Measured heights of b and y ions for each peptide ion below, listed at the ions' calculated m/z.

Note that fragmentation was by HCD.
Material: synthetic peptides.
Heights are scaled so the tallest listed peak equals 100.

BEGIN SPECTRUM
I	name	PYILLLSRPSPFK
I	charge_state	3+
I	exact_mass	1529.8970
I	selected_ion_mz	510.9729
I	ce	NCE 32
{147.113, 31} y1
{261.123, 98} b2
{294.181, 5} y2
{374.207, 34} b3
{391.234, 20} y3
{409.730, 4} y7++
{466.272, 17} y8++
{478.266, 1} y4
{478.800, 8} b8++
{487.292, 14} b4
{522.814, 50} y9++
{570.842, 11} b10++
{575.319, 15} y5
{579.356, 98} y10++
{600.376, 8} b5
{635.898, 100} y11++
{717.429, 64} y12++
{731.420, 6} y6
{818.452, 48} y7
{931.536, 65} y8
{956.593, 1} b8
{1044.620, 66} y9
{1140.678, 6} b10
{1157.704, 34} y10
END SPECTRUM

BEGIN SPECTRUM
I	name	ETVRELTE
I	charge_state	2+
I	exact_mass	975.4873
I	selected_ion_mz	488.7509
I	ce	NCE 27
{148.060, 100} y1
{231.098, 27} b2
{249.108, 96} y2
{308.158, 2} b5++
{362.192, 2} y3
{364.701, 3} b6++
{415.224, 6} b7++
{486.267, 4} b4
{615.310, 12} b5
{647.336, 19} y5
{728.394, 62} b6
{746.404, 34} y6
{829.441, 43} b7
{847.452, 8} y7
END SPECTRUM

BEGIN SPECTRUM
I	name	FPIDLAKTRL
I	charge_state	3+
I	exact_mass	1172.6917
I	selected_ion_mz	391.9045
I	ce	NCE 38
{132.102, 1} y1
{245.128, 2} b2
{259.176, 2} y4++
{288.203, 8} y2
{294.695, 11} y5++
{351.237, 13} y6++
{389.251, 50} y3
{408.751, 24} y7++
{465.293, 8} y8++
{473.239, 4} b4
{513.819, 1} y9++
{517.346, 51} y4
{588.383, 100} y5
{701.467, 56} y6
{816.494, 89} y7
{929.578, 19} y8
END SPECTRUM

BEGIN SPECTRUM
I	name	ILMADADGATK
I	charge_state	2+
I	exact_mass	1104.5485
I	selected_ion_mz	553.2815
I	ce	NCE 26
{227.175, 56} b2
{358.216, 6} b3
{376.219, 4} y4
{429.253, 2} b4
{440.197, 16} y9++
{491.246, 2} y5
{496.740, 5} y10++
{544.280, 2} b5
{562.283, 6} y6
{677.310, 17} y7
{748.347, 37} y8
{879.388, 100} y9
{992.472, 12} y10
END SPECTRUM

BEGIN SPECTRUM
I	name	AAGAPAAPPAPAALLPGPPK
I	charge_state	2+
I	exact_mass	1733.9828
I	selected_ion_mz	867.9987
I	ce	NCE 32
{143.081, 2} b2
{200.103, 15} b3
{271.140, 10} b4
{341.218, 8} y3
{368.193, 13} b5
{398.240, 3} y4
{439.230, 26} b6
{480.797, 6} y10++
{495.293, 35} y5
{510.267, 19} b7
{516.316, 1} y11++
{564.842, 3} y12++
{607.320, 1} b8
{608.377, 7} y6
{613.369, 100} y13++
{648.887, 2} y14++
{721.461, 2} y7
{732.932, 6} y16++
{792.498, 2} y8
{863.535, 1} y9
{960.588, 15} y10
{1031.625, 5} y11
{1128.678, 14} y12
{1225.730, 78} y13
{1296.767, 6} y14
{1367.805, 2} y15
{1464.857, 7} y16
END SPECTRUM

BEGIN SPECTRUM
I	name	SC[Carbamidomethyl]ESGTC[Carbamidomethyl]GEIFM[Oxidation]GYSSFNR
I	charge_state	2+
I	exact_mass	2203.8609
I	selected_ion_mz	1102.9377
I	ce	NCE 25
{175.119, 15} y1
{248.070, 17} b2
{289.162, 15} y2
{377.113, 15} b3
{436.230, 13} y3
{464.145, 7} b4
{523.262, 22} y4
{610.294, 63} y5
{622.214, 11} b6
{773.358, 13} y6
{830.379, 65} y7
{914.885, 22} y16++
{968.308, 26} b9
{977.415, 43} y8
{979.406, 17} y17++
{1081.392, 26} b10
{1124.483, 100} y9
{1228.461, 11} b11
{1237.567, 41} y10
{1366.610, 7} y11
{1375.496, 13} b12
{1423.631, 46} y12
{1583.662, 37} y13
{1595.581, 13} b14
{1684.709, 7} y14
{1741.731, 22} y15
{1828.763, 13} y16
END SPECTRUM

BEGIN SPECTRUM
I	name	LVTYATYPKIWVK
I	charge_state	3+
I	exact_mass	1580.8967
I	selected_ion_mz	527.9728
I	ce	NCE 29
{147.113, 8} y1
{213.160, 24} b2
{246.181, 3} y2
{314.207, 2} b3
{385.750, 2} y6++
{432.261, 3} y3
{467.281, 2} y7++
{517.805, 4} y8++
{545.345, 1} y4
{553.324, 19} y9++
{634.856, 17} y10++
{685.379, 100} y11++
{734.914, 13} y12++
{770.492, 15} y6
{933.556, 4} y7
{1034.603, 6} y8
{1105.641, 9} y9
END SPECTRUM